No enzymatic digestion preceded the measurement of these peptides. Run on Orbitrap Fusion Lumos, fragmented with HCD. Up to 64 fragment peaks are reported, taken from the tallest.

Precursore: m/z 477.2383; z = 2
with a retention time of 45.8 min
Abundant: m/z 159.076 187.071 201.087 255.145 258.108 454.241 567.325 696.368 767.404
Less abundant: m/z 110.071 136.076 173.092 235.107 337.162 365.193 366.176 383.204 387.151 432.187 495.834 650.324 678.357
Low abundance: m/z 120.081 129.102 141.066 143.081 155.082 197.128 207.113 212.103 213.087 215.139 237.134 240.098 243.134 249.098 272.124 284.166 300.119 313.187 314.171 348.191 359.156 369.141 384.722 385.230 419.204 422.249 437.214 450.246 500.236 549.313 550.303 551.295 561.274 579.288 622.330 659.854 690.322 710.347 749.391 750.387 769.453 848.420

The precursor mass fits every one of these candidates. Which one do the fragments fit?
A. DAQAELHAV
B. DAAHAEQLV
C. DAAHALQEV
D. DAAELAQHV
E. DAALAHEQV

D, namely DAAELAQHV. b and y ions matched to peaks: 2 for A, 4 for B, 5 for C, 11 for D and 5 for E.

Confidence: 99%
Peak labels: 110.071 imm. H; 143.081 AA internal; 159.076 a2; 173.092 AE-28 internal; 187.071 b2; 201.087 AE internal; 215.139 EL-28 internal; 237.134 y2-18; 240.098 b3-18; 243.134 EL internal; 255.145 y2; 258.108 b3; 272.124 AAE internal; 284.166 y5^2+; 313.187 LAQ internal; 314.171 AEL internal; 337.162 AQH internal; 359.156 a4; 365.193 y3-18; 366.176 y3-17; 369.141 b4-18; 383.204 y3; 387.151 b4; 437.214 y4-17; 450.246 LAQH internal; 454.241 y4; 500.236 b5; 550.303 y5-17; 567.325 y5; 678.357 y6-18; 696.368 y6; 749.391 y7-18; 767.404 y7